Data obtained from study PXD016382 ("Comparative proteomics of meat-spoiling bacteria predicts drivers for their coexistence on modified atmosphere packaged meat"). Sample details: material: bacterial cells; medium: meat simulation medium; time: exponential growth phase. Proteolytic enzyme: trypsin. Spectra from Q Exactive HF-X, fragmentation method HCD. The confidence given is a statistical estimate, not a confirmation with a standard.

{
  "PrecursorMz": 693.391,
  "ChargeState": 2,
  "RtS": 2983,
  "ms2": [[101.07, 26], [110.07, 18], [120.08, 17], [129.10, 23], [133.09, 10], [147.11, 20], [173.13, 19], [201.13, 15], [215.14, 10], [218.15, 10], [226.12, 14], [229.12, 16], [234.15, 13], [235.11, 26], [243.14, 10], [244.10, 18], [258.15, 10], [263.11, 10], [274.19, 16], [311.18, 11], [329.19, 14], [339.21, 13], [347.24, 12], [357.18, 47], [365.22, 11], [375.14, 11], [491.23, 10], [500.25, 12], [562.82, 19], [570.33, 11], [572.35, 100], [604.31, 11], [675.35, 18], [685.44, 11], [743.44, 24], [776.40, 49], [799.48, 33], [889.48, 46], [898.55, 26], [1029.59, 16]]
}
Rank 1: IDQMVNIPQLSK
Est. probability: 90%
Mods: none
Molecular formula: C60H104N16O19S
Explained intensity: 51%
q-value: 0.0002
Observed mass: 1384.767 Da
Residues whose order the peaks leave open: I1-D2, P8-Q9
Annotation: y5 (572.35), b3 (357.18), y7 (799.48), y8 (898.55), imm Q (101.07), y1-H2O (129.10), y1 (147.11), y9 (1029.59), b2 (229.12), a2 (201.13), a3 (329.19), int IPQ (339.21), y2 (234.15), y3 (347.24), int DQM (375.14), y6 (685.44), y10-H2O^2+ (570.33)